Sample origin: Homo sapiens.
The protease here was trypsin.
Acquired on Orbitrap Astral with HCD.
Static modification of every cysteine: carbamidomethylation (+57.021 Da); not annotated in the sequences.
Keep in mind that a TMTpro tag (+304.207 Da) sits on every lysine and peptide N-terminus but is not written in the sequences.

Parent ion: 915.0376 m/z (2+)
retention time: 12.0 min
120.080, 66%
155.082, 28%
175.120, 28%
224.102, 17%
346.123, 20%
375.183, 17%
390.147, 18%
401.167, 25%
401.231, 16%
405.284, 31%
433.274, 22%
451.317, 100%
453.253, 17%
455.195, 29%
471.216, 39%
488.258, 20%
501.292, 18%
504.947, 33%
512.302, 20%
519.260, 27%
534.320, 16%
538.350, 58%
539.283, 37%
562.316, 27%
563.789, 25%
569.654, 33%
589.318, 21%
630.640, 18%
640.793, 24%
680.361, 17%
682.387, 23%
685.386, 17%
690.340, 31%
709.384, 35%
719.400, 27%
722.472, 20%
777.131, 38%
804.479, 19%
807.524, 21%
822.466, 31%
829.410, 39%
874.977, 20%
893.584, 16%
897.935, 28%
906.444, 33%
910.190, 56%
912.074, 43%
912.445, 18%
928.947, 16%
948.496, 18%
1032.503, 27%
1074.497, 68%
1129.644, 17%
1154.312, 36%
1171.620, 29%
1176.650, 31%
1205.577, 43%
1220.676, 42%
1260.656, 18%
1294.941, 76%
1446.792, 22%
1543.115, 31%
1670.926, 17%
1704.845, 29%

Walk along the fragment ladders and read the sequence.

The precursor has m/z 915.0376 and charge 2+, which gives a neutral mass of 1828.061 Da.

y series, read from the C-terminus, beginning at water plus a proton (19.018):
y1 451.317: +432.299 = K(+304.21)
y2 538.350: +87.033 = S
y4 722.472: +184.122 = maybe A + L/I; order not shown
The whole peptide (MH+) lies 1106.60 above the last y ion, matching a gap, left open

b ions in order from the N-terminus, measured from a proton (1.007):
b1 433.274: +432.267 = Q with the terminal +304.21
b2 562.316: +129.042 = E
b3 709.384: +147.068 = F
b4 822.466: +113.082 = L/I
b? 1220.676: +398.210 = a gap, left open
Step from the last b ion to MH+ less water: 590.38 = a gap, left open

Joining the ladders at b 822.466 and y 722.472: 285.14 = maybe E + R, or V + W; order not shown
Joining the ladders at b 1220.676 and y 722.472: 113.07 = L/I
Joining the ladders at b 1220.676 and y 538.350: 71.05 = A

Result: QEFL<285.14>LASK, incomplete where a mass is shown. Read L as L or I.

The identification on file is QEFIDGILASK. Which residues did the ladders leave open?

285.14: DGI, 285.132 by calculation
Peptide mass: 1828.059 Da (calculated).

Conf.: firm, 99%
Marked peaks:
imm(F): 120.080
b1+: 433.274
y1+: 451.317
a2+: 534.320
y2+: 538.350
b2+: 562.316
b3+: 709.384
y4+: 722.472
b4+: 822.466
b8+: 1220.676